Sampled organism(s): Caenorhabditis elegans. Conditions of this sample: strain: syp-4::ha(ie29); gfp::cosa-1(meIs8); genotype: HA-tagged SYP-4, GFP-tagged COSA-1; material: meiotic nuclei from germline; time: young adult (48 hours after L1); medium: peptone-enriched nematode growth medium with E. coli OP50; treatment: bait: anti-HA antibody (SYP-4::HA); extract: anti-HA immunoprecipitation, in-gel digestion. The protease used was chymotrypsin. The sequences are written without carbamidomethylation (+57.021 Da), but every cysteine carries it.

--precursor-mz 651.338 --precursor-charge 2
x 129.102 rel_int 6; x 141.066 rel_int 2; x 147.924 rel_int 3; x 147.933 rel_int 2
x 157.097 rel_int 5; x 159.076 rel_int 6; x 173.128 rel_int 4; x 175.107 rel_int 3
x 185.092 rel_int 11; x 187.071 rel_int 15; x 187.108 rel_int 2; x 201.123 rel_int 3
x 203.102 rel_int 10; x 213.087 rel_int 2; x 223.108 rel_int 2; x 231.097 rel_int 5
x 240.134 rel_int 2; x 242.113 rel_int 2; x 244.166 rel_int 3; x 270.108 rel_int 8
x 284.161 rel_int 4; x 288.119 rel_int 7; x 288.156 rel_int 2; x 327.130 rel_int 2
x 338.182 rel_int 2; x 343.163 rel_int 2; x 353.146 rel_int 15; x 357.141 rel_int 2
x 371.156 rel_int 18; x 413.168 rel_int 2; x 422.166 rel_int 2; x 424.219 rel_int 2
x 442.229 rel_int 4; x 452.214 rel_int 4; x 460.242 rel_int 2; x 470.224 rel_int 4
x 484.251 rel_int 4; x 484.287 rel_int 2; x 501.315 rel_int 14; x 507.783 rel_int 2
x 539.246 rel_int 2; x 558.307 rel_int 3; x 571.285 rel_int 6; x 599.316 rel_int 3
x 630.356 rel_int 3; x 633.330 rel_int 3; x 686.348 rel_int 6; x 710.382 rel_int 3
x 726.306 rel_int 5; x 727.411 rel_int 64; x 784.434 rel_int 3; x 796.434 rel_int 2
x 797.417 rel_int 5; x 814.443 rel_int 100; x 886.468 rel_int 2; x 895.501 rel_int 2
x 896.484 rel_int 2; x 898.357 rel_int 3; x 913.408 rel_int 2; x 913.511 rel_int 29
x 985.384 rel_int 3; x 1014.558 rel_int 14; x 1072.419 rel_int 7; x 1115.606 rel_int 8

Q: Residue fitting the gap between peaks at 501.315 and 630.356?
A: Between the peaks lies a gap of 129.041, matching glutamate (E), for which the residue mass is 129.043.

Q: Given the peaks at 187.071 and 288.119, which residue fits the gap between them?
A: A difference of 101.048 is observed; it matches threonine (T), residue mass 101.048.

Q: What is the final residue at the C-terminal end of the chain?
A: K = lysine.

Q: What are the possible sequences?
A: GETTVSPETRPK [99%]

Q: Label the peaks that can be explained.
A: [(129.10, "y1-H2O"), (157.10, "internal SP-CO"), (159.08, "a2"), (173.13, "internal TV-CO"), (175.11, "internal TT-CO"), (185.09, "internal SP"), (187.07, "b2"), (187.11, "internal VS"), (201.12, "internal TV"), (203.10, "internal TT"), (213.09, "internal ET-H2O"), (231.10, "internal ET"), (244.17, "y2"), (270.11, "b3-H2O"), (284.16, "internal VSP"), (288.12, "b3"), (288.16, "internal TVS"), (371.16, "b4-H2O"), (470.22, "b5-H2O"), (484.25, "internal PETR"), (484.29, "y4-NH3"), (501.32, "y4"), (507.78, "y9²⁺"), (558.31, "y10²⁺"), (630.36, "y5"), (710.38, "y6-NH3"), (727.41, "y6"), (796.43, "y7-H2O"), (797.42, "y7-NH3"), (814.44, "y7"), (895.50, "y8-H2O"), (896.48, "y8-NH3"), (913.51, "y8"), (1014.56, "y9"), (1115.61, "y10")]

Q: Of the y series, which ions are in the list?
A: y2, y4, y5, y6, y7, y8, y9 and y10.

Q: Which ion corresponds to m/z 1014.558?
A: You are looking at y9 at m/z 1014.558, which corresponds to the last 9 residues (TVSPETRPK), charge 1+.

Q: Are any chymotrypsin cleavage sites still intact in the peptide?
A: There are none.